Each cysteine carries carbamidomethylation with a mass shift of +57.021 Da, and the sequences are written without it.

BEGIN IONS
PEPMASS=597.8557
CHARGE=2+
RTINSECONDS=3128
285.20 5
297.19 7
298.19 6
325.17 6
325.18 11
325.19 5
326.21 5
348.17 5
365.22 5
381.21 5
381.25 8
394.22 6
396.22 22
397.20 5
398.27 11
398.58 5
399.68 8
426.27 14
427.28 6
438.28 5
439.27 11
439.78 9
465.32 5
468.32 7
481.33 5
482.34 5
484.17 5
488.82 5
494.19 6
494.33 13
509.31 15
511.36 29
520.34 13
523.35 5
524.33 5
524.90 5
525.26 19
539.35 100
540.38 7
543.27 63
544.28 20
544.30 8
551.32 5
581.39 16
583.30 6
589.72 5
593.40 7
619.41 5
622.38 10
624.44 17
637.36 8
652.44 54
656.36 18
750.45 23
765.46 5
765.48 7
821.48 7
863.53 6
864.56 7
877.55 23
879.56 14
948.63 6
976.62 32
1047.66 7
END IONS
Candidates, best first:
* LLAGALLPAGVAE (0.99)
Calculated mass: 1193.7020 Da | Precursor mass error: -4.3 ppm | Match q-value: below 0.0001 | Protein's organism: Caulobacter vibrioides | Cleavage: one end was not made by the enzyme | Residues whose order the peaks leave open: L1-A5, P8-G10
Assignments: 396.22: int. PAGVA | 398.27: a5 | 426.27: b5 | 511.36: a6 | 525.26: y6-H2O | 539.35: b6 | 543.27: y6 | 624.44: a7 | 652.44: b7 | 656.36: y7 | 877.55: b10 | 948.63: a11 | 976.62: b11 | 1047.66: b12

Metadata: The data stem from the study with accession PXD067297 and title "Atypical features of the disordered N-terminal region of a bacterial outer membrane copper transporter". The sample under study is from Caulobacter vibrioides NA1000. Sample details: strain: NA1000; medium: PYE. The proteins were cleaved with trypsin. MS instrument: timsTOF Pro.